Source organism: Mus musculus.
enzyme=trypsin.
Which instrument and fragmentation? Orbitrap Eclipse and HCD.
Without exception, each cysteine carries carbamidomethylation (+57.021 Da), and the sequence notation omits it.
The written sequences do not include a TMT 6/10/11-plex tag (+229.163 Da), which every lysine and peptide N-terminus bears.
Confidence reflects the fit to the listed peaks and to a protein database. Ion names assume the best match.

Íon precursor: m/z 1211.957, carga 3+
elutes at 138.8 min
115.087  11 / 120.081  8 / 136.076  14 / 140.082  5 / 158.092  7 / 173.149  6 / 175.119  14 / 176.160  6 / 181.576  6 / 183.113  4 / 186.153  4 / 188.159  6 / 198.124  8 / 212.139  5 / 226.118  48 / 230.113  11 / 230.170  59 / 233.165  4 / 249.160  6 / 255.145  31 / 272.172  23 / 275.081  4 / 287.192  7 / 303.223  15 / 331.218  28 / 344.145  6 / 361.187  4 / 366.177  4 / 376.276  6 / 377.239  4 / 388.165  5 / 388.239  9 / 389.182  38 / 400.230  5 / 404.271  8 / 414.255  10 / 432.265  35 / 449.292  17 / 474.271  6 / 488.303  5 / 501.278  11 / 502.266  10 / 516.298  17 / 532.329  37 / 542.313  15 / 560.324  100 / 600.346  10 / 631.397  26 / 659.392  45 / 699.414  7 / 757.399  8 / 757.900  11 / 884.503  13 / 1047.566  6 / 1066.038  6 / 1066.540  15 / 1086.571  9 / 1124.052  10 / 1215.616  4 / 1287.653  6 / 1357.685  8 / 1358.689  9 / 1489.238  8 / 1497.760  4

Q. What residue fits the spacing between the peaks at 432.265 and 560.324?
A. Gap 128.059: glutamine (Q), residue mass 128.059.

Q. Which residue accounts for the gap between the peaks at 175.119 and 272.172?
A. The gap is 97.053, which matches proline (P), residue mass 97.053.

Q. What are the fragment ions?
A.
175.119 → y1
272.172 → y2
400.230 → y3
501.278 → y4
600.346 → y5
699.414 → y6
1086.571 → y9
1215.616 → y10
1357.685 → y12
757.399 → y13(2+)
1066.038 → y18(2+)
331.218 → b1
432.265 → b2
560.324 → b3
659.392 → b4
884.503 → b6
1047.566 → b7
158.092 → y1-NH3
255.145 → y2-NH3
414.255 → b2-H2O
542.313 → b3-H2O
303.223 → a1
404.271 → a2
532.329 → a3
631.397 → a4
198.124 → internal PQ-CO
226.118 → internal PQ
230.113 → internal TQ
275.081 → internal CN
344.145 → internal LDD
388.165 → internal CNI
389.182 → internal PQY
502.266 → internal PQYI
120.081 → Imm-F
136.076 → Imm-Y
230.170 → cleaved tag
757.900 → y13(2+) iso1
1358.689 → y12 iso1

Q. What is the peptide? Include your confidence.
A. {"TTQVPQYILDDFIQNDRAAECNIVVTQPR": "high, 99%"}